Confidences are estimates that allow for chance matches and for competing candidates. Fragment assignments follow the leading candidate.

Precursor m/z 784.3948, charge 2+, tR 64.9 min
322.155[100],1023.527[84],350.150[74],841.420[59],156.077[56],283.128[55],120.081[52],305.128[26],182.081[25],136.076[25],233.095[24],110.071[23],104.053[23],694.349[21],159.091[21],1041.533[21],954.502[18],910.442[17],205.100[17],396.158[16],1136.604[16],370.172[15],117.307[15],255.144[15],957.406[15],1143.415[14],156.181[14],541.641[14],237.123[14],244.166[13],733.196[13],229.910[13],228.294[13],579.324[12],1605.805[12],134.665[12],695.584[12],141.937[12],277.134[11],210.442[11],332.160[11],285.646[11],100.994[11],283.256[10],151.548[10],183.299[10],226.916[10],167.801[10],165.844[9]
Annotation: 182.081 = y1+, 283.128 = y2+, 579.324 = b5+, 694.349 = b6+, 841.420 = b7+, 954.502 = b8+, 1041.533 = b9+, 396.158 = y3-H2O+, 1023.527 = b9-H2O+, 1136.604 = b10-H2O+, 205.100 = int MT-CO, 233.095 = int MT, 104.053 = Imm-M, 110.071 = Imm-H, 120.081 = Imm-F, 136.076 = Imm-Y
Peptide candidates:
  ISQHLDFISIMTY	99%
PTMs: none | Chemical formula: C72H110N16O21S | Mass error: -0.1 ppm | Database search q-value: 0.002 | Source protein: Chitinase-3-like protein 1 (CHI3L1, P36222) | Residues: 194-206 | Measured neutral mass: 1566.775 Da | Order not shown by the fragments: I1-L5, I10-M11

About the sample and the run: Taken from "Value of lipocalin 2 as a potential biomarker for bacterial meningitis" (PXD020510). Source species: Homo sapiens. Protease for the digest: trypsin. The peptides were measured on Q Exactive HF.